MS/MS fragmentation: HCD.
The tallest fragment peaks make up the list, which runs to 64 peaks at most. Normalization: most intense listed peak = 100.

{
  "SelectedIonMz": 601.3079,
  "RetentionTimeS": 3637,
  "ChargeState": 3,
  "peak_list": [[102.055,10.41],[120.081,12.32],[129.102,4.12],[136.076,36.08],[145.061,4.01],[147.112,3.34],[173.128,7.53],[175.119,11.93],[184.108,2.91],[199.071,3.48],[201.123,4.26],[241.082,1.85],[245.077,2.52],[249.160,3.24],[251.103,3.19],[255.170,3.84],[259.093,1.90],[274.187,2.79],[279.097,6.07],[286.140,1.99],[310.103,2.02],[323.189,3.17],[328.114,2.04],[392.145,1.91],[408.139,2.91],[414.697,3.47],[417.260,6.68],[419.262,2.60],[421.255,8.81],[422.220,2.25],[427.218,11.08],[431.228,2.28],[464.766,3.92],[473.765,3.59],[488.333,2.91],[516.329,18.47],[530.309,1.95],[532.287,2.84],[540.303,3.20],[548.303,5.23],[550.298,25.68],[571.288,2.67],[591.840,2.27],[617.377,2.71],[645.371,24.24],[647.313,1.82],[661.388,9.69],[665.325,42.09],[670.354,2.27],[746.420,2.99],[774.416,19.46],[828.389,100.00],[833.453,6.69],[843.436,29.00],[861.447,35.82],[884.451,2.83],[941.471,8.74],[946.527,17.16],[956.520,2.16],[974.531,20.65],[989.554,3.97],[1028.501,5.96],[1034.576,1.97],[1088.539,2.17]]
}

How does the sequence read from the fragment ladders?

The precursor m/z of 601.3079 at charge 3+ translates to a neutral mass of 1800.902 Da.

y ions: C-terminus first, starting mass water plus a proton (19.018):
y1 175.119: +156.101 = R
y2 274.187: +99.068 = V
y3 421.255: +147.068 = F
y4 550.298: +129.043 = E
y5 665.325: +115.027 = D
y6 828.389: +163.064 = Y
y7 941.471: +113.082 = L/I
y8 1028.501: +87.030 = S
Delta mass, final y ion to intact peptide (MH+): 773.41 = a gap of unknown composition

b ladder (N-terminus first), start = proton (1.007):
b(n) 417.260: +416.253 = a gap of unknown composition
b(n) 516.329: +99.069 = V
b(n) 645.371: +129.042 = E
b(n) 774.416: +129.045 = E
b(n) 861.447: +87.031 = S
b(n) 974.531: +113.084 = L/I

What the steps support is (416.253 Da)VEESLYDEFVR; they leave the rest open. Each L may be isoleucine.

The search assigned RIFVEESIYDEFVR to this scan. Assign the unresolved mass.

- RIF: calculated 416.254, observed 416.253
Total: 1800.905 Da calculated, 1800.902 Da from the precursor.

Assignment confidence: 0.99
Identified fragments: 828.39 (y6), 665.33 (y5), 136.08 (Y immonium), 861.45 (b7), 843.44 (b7-H2O), 550.30 (y4), 645.37 (b5), 974.53 (b8), 774.42 (b6), 516.33 (b4), 120.08 (F immonium), 175.12 (y1), 102.06 (E immonium), 421.26 (y3), 941.47 (y7), 173.13 (internal SI-CO), 833.45 (a7), 417.26 (b3), 279.10 (internal YD), 1028.50 (y8), 201.12 (internal SI), 414.70 (y6^2), 251.10 (internal YD-CO), 323.19 (b5^2), 746.42 (a6), 488.33 (a4), 408.14 (internal YDE), 532.29 (y4-H2O), 274.19 (y2), 617.38 (a5), 245.08 (internal DE), 431.23 (b7^2), 422.22 (b7-H2O^2), 956.52 (b8-H2O), 392.15 (internal DEF), 259.09 (internal EE), 241.08 (internal EE-H2O), 647.31 (y5-H2O)